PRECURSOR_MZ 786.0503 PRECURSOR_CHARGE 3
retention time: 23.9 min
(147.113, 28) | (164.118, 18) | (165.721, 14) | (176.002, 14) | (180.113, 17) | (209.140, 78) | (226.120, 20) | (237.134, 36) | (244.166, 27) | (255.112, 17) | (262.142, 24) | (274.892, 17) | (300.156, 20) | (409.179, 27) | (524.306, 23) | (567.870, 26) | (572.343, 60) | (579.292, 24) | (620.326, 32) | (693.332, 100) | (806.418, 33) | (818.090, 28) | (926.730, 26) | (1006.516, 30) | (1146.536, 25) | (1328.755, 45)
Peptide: HVGDLGNIETDAQGNSKGTVTDK
Estimated probability: 0.90
Modified residues: none
Molecular formula: C96H158N30O39
Mass error: -0.5 ppm
Matched intensity: 51%
Backbone bonds with an ion: 9 of 22
Taxon: Madurella mycetomatis
Precursor neutral mass: 2355.129 Da
Order not shown by the fragments: H1-V2, G3-D4, L5-G6, E9-Q13, G14-K17, G18-T21
Identified fragments:
* 693.332 = b7
* 209.140 = a2
* 237.134 = b2
* 806.418 = b8
* 620.326 = y6
* 1006.516 = y10
* 147.113 = y1
* 409.179 = b4
* 262.142 = y2
* 579.292 = b6

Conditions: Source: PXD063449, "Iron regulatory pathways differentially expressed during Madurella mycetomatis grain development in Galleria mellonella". Derived from Madurella mycetomatis. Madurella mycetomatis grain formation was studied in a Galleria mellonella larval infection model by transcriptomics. Experimental condition: strain: MM55; material: mycelia; treatment: iron limitation; time: 7 days; medium: iron-deplete yeast nitrogen base with glucose and glutamine, pH 6.5; extract: SDS lysate, FASP tryptic digest. Digestion: trypsin. Spectra were recorded on Q Exactive using HCD fragmentation.